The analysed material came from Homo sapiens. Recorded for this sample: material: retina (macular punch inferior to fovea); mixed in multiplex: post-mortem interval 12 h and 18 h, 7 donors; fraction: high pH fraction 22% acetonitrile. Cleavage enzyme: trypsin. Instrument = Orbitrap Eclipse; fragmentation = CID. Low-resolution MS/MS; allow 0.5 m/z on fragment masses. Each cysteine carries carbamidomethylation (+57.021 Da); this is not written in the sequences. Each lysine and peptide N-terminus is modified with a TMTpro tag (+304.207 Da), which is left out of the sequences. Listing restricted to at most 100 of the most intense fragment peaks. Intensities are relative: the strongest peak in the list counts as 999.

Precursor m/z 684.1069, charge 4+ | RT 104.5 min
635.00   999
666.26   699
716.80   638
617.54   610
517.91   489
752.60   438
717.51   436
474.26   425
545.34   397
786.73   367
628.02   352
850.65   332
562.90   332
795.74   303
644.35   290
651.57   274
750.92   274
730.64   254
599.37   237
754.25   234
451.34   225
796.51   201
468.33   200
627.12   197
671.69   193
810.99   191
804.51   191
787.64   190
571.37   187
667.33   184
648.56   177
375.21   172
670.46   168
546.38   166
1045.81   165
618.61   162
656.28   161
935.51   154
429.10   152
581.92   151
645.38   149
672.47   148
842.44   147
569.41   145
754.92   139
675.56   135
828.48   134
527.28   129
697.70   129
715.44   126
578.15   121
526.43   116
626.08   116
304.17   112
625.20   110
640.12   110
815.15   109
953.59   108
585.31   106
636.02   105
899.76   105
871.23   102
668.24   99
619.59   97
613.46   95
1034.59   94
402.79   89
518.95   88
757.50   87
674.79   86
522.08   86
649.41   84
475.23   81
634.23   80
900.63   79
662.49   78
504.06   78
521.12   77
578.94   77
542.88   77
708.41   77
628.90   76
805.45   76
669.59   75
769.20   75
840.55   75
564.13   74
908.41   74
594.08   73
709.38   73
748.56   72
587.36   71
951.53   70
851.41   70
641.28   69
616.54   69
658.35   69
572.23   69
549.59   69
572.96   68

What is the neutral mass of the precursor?
2732.398 Da, the result of (m/z minus 1.00728) times 4.

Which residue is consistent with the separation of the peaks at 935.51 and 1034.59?
The two peaks differ by 99.08; this matches valine (V), residue mass 99.07.

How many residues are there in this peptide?
A total of 23 residues.

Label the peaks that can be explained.
y2 at 304.17 | y3 at 375.21 | y4 at 474.26 | y4 iso1 at 475.23 | y5-H2O at 527.28 | y5 at 545.34 | y5 iso1 at 546.38 | y6 at 644.35 | y6 iso1 at 645.38 | y13^2 at 651.57 | b3-NH3 at 658.35 | y7 at 715.44 | y15^2 at 750.92 | b11^2 at 752.60 | y16^2 at 786.73 | b12^2 at 795.74 | b4 at 804.51 | b4 iso1 at 805.45 | y8 at 828.48 | y17^2 at 850.65 | b5 at 935.51 | b15^2 at 953.59 | b6 at 1034.59 | b17^2 at 1045.81

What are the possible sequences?
ELQEMVQAQAASGEELAVAVAER
Est. probability: 99%
Other candidates: n/a